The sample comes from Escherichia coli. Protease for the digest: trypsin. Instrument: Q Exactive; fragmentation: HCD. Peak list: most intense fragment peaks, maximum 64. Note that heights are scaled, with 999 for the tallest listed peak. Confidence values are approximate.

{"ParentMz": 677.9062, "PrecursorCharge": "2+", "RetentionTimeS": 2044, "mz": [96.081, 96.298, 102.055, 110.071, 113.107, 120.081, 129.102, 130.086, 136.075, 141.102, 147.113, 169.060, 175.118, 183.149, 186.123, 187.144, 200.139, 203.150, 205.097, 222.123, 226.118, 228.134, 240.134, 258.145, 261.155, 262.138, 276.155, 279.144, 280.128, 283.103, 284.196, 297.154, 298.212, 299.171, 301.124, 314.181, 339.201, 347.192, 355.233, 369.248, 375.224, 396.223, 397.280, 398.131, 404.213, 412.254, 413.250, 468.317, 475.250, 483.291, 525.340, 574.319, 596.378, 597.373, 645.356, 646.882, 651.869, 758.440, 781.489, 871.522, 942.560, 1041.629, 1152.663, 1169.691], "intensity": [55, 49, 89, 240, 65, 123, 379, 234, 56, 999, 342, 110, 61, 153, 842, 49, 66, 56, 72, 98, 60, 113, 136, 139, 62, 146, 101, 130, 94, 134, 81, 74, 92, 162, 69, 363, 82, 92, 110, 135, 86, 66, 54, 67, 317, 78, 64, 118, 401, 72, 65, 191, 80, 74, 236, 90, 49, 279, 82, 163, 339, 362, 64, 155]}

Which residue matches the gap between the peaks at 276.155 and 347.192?
The gap amounts to 71.037; the matching residue is alanine (A) at residue mass 71.037.

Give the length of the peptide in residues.
The peptide has 13 residues.

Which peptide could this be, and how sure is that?
1) [Carbamidomethyl]-KQVAILAVAGAEK, strong

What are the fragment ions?
m/z 147.113: y1+
m/z 276.155: y2+
m/z 347.192: y3+
m/z 404.213: y4+
m/z 475.250: y5+
m/z 574.319: y6+
m/z 645.356: y7+
m/z 758.440: y8+
m/z 871.522: y9+
m/z 942.560: y10+
m/z 1041.629: y11+
m/z 1169.691: y12+
m/z 186.123: b1+
m/z 314.181: b2+
m/z 413.250: b3+
m/z 597.373: b5+
m/z 781.489: b7+
m/z 129.102: y1-H2O+
m/z 130.086: y1-NH3+
m/z 258.145: y2-H2O+
m/z 1152.663: y12-NH3+
m/z 297.154: b2-NH3+
m/z 396.223: b3-NH3+
m/z 200.139: QV-CO internal
m/z 228.134: QV internal
m/z 284.196: VAI internal
m/z 298.212: AIL internal
m/z 299.171: QVA internal
m/z 355.233: LAVA internal
m/z 369.248: AILA internal
m/z 397.280: VAIL internal
m/z 412.254: QVAI internal
m/z 102.055: immonium E